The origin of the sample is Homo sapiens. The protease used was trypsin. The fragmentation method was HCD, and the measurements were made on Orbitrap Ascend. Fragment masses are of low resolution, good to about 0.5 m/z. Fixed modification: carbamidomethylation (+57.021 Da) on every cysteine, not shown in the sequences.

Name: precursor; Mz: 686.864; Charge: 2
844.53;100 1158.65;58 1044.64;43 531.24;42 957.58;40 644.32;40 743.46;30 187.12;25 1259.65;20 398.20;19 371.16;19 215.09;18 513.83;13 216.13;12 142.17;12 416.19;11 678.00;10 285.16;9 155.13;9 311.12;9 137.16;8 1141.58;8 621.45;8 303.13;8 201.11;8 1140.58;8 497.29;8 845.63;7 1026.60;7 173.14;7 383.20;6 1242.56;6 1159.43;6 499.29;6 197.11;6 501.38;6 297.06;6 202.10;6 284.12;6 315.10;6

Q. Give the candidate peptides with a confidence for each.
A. {"ITNSLTVLCSEK[+8.0142]": 0.99}

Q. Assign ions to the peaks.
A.
137.16 y1-H2O
155.13 y1
187.12 a2
197.11 b2-H2O
215.09 b2
284.12 y2
311.12 b3-H2O
371.16 y3
398.20 b4-H2O
416.19 b4
501.38 a5
513.83 y9-H2O(2+)
531.24 y4
621.45 y11-H2O(2+)
644.32 y5
678.00 precursor-H2O(2+)
743.46 y6
844.53 y7
845.63 y7+i
957.58 y8
1026.60 y9-H2O
1044.64 y9
1140.58 y10-H2O
1141.58 y10-NH3
1158.65 y10
1242.56 y11-NH3
1259.65 y11

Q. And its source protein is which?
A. Eukaryotic translation initiation factor 3 subunit J (EIF3J, O75822), residues 199 to 210.

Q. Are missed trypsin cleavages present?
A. Missed cleavages: none.

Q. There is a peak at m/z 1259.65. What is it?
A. m/z 1259.65 is assigned as y11, that is, the last 11 residues (TNSLTVLCSEK), charge 1+.

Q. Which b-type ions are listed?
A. b2 and b4.